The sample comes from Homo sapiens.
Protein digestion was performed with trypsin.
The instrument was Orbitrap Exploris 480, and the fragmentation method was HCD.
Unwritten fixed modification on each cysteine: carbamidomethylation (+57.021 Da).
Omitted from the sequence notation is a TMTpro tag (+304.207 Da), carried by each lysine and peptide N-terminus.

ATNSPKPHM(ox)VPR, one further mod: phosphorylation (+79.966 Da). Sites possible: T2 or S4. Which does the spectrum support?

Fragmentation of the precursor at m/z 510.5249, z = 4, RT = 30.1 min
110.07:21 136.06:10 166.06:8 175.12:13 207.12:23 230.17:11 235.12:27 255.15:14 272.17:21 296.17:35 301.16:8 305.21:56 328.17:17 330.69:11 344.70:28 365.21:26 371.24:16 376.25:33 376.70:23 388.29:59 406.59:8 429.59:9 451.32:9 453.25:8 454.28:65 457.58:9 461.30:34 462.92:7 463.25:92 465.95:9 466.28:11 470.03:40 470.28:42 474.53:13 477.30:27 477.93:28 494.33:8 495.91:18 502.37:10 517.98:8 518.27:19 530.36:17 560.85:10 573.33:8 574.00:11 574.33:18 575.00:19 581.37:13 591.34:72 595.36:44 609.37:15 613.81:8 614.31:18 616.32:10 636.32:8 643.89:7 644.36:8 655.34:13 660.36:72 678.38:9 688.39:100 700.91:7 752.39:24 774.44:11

S4, not T2, is consistent with b2 at 477.30 and b3 at 591.34. S4 is the modified position, so the peptide reads ATNS(ph)PKPHM(ox)VPR.

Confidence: very high, 99%
Explained peaks: H immonium 110.07, y1 175.12, y2-NH3 255.15, y2 272.17, y5-CH4SO(2+) 296.17, cleaved tag 305.21, y5(2+) 328.17, y6-CH4SO(2+) 344.70, y3 371.24, b1 376.25, y6(2+) 376.70, y4-CH4SO 454.28, b2 477.30, y4 518.27, b3-H2O 573.33, b3 591.34, b6-H3PO4(2+) 595.36, b7-H3PO4(2+) 643.89, b6(2+) 644.36, y5 655.34, b4-H3PO4 660.36, y6-CH4SO 688.39, y6 752.39